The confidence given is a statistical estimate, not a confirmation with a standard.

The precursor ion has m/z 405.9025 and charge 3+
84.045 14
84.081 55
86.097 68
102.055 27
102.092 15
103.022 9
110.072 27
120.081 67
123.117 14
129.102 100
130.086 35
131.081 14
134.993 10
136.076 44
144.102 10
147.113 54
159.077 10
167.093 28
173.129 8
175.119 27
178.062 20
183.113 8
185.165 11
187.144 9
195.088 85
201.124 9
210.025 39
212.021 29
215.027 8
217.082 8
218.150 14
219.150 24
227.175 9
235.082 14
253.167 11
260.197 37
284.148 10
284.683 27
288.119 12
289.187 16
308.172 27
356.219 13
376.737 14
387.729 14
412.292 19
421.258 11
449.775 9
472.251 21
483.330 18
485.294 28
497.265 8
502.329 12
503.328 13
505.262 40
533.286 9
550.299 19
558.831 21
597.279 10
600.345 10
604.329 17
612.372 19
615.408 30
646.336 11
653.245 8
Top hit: KAIVAEVSEAAK
Confidence: 0.99
Next best: none close
Mods: none | Error: -1.1 ppm | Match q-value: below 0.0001 | Measured neutral mass: 1214.686 Da | Order taken from the database: K1-V4, S8-E9
Peak annotations: 147.113 -> y1; 218.150 -> y2; 289.187 -> y3; 505.262 -> y5; 604.329 -> y6; 412.292 -> b4; 483.330 -> b5; 612.372 -> b6; 129.102 -> y1-H2O; 130.086 -> y1-NH3; 201.124 -> y2-NH3; 183.113 -> b2-NH3; 288.119 -> int. SEA; 84.045 -> imm(E-H2O); 84.081 -> imm(K-NH3); 86.097 -> imm(L/I); 102.055 -> imm(E)

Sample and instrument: Protease used: trypsin. Run on Q Exactive HF-X, fragmented with HCD.